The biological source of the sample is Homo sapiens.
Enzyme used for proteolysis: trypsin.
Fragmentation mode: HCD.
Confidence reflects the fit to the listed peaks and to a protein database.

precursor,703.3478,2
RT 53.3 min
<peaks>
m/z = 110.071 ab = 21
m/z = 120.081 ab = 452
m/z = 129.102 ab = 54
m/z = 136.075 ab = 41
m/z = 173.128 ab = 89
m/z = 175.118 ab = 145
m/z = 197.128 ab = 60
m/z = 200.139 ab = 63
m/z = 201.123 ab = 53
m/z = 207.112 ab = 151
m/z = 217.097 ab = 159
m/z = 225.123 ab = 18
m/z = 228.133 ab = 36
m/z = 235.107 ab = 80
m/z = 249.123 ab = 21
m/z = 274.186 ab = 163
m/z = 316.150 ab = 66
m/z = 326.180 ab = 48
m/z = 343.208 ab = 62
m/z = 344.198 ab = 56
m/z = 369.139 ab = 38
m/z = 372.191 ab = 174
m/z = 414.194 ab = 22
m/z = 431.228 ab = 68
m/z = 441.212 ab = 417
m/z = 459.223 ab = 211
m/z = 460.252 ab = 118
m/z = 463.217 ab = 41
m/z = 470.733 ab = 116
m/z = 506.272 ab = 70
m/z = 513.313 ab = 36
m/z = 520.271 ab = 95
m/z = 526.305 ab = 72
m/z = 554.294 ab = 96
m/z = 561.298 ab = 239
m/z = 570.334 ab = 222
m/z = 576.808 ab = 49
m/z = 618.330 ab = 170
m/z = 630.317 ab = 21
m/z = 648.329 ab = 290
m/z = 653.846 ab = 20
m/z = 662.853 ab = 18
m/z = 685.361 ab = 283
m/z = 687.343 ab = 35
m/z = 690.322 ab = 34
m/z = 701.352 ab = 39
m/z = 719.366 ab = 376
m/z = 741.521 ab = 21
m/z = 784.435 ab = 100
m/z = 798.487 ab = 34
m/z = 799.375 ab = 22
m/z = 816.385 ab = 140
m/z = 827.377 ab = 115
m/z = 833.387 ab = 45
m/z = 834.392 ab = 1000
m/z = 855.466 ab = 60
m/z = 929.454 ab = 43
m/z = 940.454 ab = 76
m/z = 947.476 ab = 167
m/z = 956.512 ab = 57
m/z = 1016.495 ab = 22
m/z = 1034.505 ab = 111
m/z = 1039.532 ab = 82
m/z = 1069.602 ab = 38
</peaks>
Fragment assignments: 175.118 [y1 +R], 274.186 [y2 +V], 460.252 [y4 +GE], 561.298 [y5 +T], 648.329 [y6 +S], 719.366 [y7 +A], 834.392 [y8 +D], 947.476 [y9 +I], 1034.505 [y10 +S], 225.123 [b2 +[-17.0265]-QL], 372.191 [b3 +F], 459.223 [b4 +S], 630.317 [y6-H2O], 701.352 [y7-H2O], 816.385 [y8-H2O], 1016.495 [y10-H2O], 207.112 [b2-H2O], 441.212 [b4-H2O], 554.294 [b5-H2O], 197.128 [a2], 344.198 [a3], 431.228 [a4], 173.128 [internal SI-CO], 201.123 [internal SI], 217.097 [internal FS-H2O], 235.107 [internal FS], 316.150 [internal SID], 463.217 [internal FSID], 120.081 [imm(F)]
Candidates, best first:
- [-17.0265]-QLFSIDASTGEVR	99%
Mods: cyclisation to pyroglutamate on the N-terminus
Chemical formula: C61H96N16O22
Calculated monoisotopic mass: 1404.6885 Da
From protein: Protocadherin alpha-C2 (PCDHAC2, Q9Y5I4)
Species: Homo sapiens
Neutral mass: 1404.681 Da